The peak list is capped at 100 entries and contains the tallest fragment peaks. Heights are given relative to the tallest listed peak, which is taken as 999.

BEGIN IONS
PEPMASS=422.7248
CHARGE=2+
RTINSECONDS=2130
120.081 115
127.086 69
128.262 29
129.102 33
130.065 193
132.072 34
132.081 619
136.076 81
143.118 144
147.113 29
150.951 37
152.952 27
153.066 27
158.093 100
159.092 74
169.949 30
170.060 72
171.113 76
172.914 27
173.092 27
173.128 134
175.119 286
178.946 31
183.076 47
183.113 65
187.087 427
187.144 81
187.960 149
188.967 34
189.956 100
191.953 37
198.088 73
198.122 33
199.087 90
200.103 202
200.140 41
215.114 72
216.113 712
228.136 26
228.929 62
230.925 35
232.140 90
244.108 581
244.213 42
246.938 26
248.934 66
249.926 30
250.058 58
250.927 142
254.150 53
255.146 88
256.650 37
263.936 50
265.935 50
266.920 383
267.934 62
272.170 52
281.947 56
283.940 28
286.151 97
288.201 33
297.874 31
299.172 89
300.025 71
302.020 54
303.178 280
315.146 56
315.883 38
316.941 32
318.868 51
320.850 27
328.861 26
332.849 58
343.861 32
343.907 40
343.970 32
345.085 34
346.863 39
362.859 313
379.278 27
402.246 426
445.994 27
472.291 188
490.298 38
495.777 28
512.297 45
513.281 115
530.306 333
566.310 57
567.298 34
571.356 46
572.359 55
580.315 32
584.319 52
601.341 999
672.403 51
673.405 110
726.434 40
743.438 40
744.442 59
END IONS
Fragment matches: y1-NH3 158.093; immonium W 159.092; y1 175.119; y2-NH3 215.114; a2 216.113; internal-VAG 228.136; y2 232.140; b2 244.108; y3-NH3 286.151; internal-AQV 299.172; y3 303.178; b3 315.146; y4 402.246; y5-NH3 513.281; y5 530.306; y6-NH3 584.319; y6 601.341
Proposed peptide: GWAQVAGR (0.99)
Modifications: none
Calculated monoisotopic mass: 843.4351 Da
Matched intensity: 41%
Cleavages seen: 6 of 7
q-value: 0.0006
From protein: RNA helicase (PTSG_10952, F2US99)
Protein positions: 1102-1109
Species: Salpingoeca rosetta

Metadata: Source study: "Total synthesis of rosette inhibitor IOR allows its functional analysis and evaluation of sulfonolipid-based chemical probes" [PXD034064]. The peptides come from proteins digested with trypsin.